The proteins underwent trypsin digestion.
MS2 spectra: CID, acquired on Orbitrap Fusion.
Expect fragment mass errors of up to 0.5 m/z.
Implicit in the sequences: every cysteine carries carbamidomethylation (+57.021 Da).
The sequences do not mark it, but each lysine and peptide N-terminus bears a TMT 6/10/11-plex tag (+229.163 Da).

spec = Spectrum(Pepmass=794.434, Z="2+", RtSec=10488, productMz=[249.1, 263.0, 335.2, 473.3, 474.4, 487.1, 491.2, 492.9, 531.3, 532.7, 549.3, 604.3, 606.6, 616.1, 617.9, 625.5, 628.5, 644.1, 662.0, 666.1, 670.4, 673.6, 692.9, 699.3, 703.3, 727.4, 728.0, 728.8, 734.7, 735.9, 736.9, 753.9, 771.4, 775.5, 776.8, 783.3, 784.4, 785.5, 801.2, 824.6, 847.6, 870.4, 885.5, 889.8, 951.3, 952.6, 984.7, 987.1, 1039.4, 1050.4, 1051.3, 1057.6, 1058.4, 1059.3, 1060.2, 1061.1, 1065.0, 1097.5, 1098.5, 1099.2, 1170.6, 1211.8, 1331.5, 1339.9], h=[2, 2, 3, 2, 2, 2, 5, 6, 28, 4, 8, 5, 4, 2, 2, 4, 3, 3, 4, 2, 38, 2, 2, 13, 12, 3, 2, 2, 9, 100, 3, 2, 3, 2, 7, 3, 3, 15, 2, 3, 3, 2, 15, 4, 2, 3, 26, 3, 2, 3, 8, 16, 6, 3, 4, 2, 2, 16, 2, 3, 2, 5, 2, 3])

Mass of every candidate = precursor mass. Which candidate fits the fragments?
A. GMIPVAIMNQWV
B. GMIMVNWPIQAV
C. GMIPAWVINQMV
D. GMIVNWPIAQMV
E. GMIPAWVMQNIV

GMIPAWVINQMV, choice C. Matched b and y ions stand at 5 for A, 5 for B, 15 for C, 6 for D and 11 for E.

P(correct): 99%
Matched peaks: 249.1 y2, 491.2 y4, 604.3 y5, 703.3 y6, 1057.6 y9, 531.3 b3, 628.5 b4, 699.3 b5, 885.5 b6, 984.7 b7, 1097.5 b8, 1211.8 b9, 1339.9 b10, 473.3 y4-18, 785.5 precursor-18^2+, 1058.4 y9 iso1, 1098.5 b8 iso1